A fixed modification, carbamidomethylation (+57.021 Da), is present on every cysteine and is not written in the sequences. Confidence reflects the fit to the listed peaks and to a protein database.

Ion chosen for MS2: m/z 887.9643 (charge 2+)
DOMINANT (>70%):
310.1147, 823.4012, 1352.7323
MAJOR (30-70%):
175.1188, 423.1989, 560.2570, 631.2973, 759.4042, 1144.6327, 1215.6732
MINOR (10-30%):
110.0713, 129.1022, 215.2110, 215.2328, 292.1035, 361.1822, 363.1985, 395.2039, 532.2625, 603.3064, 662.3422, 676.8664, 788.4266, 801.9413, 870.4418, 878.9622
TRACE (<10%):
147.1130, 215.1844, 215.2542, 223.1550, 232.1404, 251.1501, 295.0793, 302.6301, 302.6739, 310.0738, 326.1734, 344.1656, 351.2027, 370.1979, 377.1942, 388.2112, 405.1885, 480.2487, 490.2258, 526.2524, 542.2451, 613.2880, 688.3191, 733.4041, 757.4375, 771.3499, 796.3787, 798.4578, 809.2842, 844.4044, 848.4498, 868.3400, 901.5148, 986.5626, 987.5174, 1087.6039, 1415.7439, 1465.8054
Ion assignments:
175.1188: y1 +R
361.1822: y3 +GE
490.2258: y4 +E
603.3064: y5 +L
788.4266: y7 +GK
986.5626: y9 +VV
1087.6039: y10 +T
1144.6327: y11 +G
1215.6732: y12 +A
1352.7323: y13 +H
676.8664: y13++
1465.8054: y14 +I
733.4041: y14++
801.9413: y15++ +H
310.1147: b3 +GDH
423.1989: b4 +I
560.2570: b5 +H
631.2973: b6 +A
688.3191: b7 +G
987.5174: b10 +TVV
292.1035: b3-H2O
405.1885: b4-H2O
542.2451: b5-H2O
613.2880: b6-H2O
771.3499: b8-H2O
395.2039: a4
532.2625: a5
878.9622: p-H2O++
223.1550: internal HI-CO
251.1501: internal HI
388.2112: internal HIH
110.0713: Imm-H
Possible identities:
1) GDHIHAGTVVGKLEGER (prob. 99%)
PTMs: none | Mass error: +1.0 ppm | Intensity explained: 66% | Backbone bonds with an ion: 12 of 16 | Precursor neutral mass: 1773.914 Da | Cleavage: one end was not made by the enzyme | Stretches of unproven order: G1-D2, G11-K12, G15-E16

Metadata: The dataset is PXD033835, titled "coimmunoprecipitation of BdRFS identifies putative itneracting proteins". The biological source of the sample is Brachypodium distachyon. Sample conditions: material: leaf; health: healthy; extract: co-immunoprecipitation eluate, in-gel trypsin digest. Proteins were subjected to digestion with trypsin. MS instrument: Q Exactive HF | fragmentation: HCD.